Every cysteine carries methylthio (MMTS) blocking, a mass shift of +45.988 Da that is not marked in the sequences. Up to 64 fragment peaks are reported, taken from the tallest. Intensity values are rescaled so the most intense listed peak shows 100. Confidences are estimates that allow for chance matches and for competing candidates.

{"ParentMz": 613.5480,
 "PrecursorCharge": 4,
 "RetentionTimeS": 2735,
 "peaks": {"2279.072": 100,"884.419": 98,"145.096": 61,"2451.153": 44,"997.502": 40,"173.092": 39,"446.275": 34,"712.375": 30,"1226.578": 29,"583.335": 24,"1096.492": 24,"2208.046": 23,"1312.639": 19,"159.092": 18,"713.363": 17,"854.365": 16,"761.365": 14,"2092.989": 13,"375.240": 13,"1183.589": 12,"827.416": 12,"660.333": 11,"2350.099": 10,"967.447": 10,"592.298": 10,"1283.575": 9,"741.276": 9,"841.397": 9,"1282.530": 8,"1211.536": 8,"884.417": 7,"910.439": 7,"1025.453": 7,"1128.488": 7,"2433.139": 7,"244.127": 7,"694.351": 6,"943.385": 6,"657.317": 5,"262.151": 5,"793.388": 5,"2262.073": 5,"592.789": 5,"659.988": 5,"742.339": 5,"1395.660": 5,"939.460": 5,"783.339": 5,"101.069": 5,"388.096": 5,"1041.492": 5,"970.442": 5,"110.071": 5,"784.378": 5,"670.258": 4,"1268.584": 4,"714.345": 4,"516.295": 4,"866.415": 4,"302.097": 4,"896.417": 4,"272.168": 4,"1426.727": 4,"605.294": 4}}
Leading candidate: TAADDTSNHLIEWLGDEHALSR - secure, 99%
Theoretical neutral mass: 2450.1462 Da | Precursor mass error: +6.8 ppm | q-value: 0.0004 | From protein: Calcineurin-like phosphoesterase domain-containing protein (TB927.1.1050, Q4GZB3) | Position in protein: 901-922 | Observed mass: 2450.163 Da
What each peak is:
110.071 → imm(H)
145.096 → a2
159.092 → imm(W)
173.092 → b2
244.127 → b3
262.151 → y2
302.097 → internal ADD
375.240 → y3
446.275 → y4
583.335 → y5
592.298 → y10++
659.988 → y17+++
660.333 → y17+++ M+1
694.351 → y6-H2O
712.375 → y6
713.363 → y12++
784.378 → b14++
827.416 → y7
866.415 → y8-H2O
884.419 → y8
997.502 → y9
1183.589 → y10
1268.584 → b12
1312.639 → y11
2092.989 → y18
2208.046 → y19
2262.073 → y20-NH3
2279.072 → y20
2350.099 → y21
2451.153 → prec

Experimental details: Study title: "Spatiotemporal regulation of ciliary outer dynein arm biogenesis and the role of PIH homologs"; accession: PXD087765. Source organism: Trypanosoma brucei. Conditions of this sample: genotype: PIH1D1 RNAi knockdown. Enzymatic digestion was performed using trypsin. Recorded on TripleTOF 5600.